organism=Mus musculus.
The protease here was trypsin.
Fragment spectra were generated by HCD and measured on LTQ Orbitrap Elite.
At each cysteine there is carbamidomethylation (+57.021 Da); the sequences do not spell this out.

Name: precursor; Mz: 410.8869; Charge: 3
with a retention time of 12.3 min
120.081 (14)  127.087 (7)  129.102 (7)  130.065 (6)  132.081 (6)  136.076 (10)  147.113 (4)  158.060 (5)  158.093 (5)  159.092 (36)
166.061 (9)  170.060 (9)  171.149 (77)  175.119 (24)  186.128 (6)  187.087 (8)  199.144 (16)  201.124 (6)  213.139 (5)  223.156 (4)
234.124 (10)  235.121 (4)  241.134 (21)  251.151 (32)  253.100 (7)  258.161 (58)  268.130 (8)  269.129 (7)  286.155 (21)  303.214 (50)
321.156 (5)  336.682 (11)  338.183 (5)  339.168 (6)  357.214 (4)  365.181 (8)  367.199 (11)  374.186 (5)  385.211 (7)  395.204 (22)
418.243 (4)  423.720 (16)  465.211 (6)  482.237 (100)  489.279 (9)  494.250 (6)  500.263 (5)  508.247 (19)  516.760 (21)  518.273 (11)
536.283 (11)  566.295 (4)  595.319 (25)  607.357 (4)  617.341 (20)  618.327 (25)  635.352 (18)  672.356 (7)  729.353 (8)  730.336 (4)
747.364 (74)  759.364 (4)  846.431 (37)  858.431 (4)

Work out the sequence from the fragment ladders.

With m/z 410.8869 and charge 3+, the precursor has a neutral mass of 1229.639 Da.

y fragments, read from the C-terminus, starting with one water and one proton (19.018):
y1 175.119: +156.101 = R
y2 303.214: +128.095 = K
y3 418.243: +115.029 = D
y4 489.279: +71.036 = A
y5 618.327: +129.048 = E
y6 747.364: +129.037 = E
y7 846.431: +99.067 = V
Last y ion to whole peptide (MH+): 384.22 = an unassigned stretch

These singly charged ions give only part of the sequence: [gap 384.22]VEEADKR.

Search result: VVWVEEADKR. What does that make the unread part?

384.22 = VVW (calculated 384.216)
Its calculated mass is 1229.640 Da, and the precursor gives 1229.639.

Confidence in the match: 0.99
Ions assigned: y1-NH3 (158.09) | W immonium (159.09) | a2 (171.15) | y1 (175.12) | b2 (199.14) | internal VW-CO (258.16) | internal VW (286.16) | y2 (303.21) | y6-H2O++ (365.18) | y6++ (374.19) | y3 (418.24) | y7++ (423.72) | y4 (489.28) | y8-NH3++ (508.25) | y8++ (516.76) | y9++ (566.30) | b5-H2O (595.32) | y5 (618.33) | y6-H2O (729.35) | y6-NH3 (730.34) | y6 (747.36) | y7 (846.43)
Likely interfering peptide: IHPTSVISGYR [z=3] - b2 (251.15) | y2 (338.18) | y3 (395.20) | y4 (482.24) | b5 (536.28) | b6 (635.35)